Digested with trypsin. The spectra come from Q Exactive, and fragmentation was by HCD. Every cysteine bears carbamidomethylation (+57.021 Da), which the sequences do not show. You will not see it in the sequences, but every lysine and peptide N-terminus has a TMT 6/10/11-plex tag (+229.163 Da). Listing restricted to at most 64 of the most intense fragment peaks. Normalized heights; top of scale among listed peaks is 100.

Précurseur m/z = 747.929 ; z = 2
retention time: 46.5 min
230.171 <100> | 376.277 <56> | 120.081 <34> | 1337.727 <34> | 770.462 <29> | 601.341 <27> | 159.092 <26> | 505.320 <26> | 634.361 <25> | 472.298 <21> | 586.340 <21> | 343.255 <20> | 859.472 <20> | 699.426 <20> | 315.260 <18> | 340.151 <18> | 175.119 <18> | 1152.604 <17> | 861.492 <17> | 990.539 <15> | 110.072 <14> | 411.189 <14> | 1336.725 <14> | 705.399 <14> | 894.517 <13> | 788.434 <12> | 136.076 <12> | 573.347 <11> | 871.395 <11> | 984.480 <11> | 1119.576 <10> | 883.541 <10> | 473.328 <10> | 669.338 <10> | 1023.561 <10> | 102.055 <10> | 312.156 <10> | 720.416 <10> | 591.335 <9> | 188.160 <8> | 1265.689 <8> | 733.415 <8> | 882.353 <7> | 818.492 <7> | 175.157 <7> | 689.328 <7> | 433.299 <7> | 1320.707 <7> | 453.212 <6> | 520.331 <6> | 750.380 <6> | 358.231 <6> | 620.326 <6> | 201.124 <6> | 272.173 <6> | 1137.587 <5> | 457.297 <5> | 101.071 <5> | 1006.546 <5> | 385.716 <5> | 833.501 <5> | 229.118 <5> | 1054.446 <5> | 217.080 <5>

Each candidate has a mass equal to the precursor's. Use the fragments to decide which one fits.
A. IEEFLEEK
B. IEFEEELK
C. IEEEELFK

A, sequence IEEFLEEK. Count the b and y ions that match: 12 for A, 6 for B and 8 for C.

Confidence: 99%
Annotation: imm. E = 102.055 | imm. F = 120.081 | tag ion = 230.171 | a(1) = 315.260 | b(1) = 343.255 | y(1) = 376.277 | b(2) = 472.298 | y(2) = 505.320 | a(3) = 573.347 | b(3) = 601.341 | y(3) = 634.361 | a(5) = 833.501 | b(5) = 861.492 | y(5) = 894.517 | b(6) = 990.539 | y(6) = 1023.561 | b(7) = 1119.576 | y(7) = 1152.604